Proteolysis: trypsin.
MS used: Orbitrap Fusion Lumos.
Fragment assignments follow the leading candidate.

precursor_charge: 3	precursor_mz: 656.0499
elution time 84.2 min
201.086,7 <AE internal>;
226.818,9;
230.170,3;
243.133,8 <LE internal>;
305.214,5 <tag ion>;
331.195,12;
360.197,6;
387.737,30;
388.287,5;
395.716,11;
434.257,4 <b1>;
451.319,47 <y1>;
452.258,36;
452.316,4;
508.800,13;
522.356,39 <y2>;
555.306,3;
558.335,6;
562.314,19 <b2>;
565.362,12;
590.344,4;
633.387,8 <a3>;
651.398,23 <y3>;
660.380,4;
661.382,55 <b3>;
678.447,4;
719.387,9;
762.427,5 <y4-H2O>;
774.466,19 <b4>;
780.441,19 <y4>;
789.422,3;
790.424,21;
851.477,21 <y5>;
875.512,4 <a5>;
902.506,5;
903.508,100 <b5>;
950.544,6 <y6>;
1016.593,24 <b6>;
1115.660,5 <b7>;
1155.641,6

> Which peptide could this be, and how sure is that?
(tmtpro)-EQVLEIVAEEAK(tmtpro) 99%
Probable second peptide in the scan: (tmtpro)-DAVEALAEDALNK(tmtpro) (3+), giving y2 at 565.36, b3 at 590.34, y3 at 678.45, b4 at 719.39, b5 at 790.42